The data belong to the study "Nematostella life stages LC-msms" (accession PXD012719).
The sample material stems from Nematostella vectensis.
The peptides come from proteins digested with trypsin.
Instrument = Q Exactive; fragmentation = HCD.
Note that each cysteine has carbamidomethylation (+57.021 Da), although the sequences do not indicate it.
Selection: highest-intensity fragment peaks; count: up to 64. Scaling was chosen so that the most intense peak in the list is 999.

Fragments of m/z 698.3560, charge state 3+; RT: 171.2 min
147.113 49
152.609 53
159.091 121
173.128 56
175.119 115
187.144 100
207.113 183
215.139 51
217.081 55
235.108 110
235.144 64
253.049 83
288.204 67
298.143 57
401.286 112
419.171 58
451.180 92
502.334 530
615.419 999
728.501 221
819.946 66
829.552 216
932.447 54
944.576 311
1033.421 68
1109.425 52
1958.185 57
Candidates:
1. YATDYSWYVDTILTLIR [99%]
PTMs: none
Chemical formula: C99H145N21O29
Calculated monoisotopic mass: 2092.0517 Da
Precursor error: -2.6 ppm
Matched intensity: 82%
Source protein: AP-2 complex subunit alpha (NEMVEDRAFT_v1g236331, A7RH33)
Residues: 434-450
Ions assigned: [(159.091, "immonium W"), (175.119, "y1"), (187.144, "int TI-CO"), (207.113, "a2"), (215.139, "int TI"), (217.081, "int TD"), (235.108, "b2"), (288.204, "y2"), (401.286, "y3"), (451.180, "b4"), (502.334, "y4"), (615.419, "y5"), (728.501, "y6"), (829.552, "y7"), (944.576, "y8")]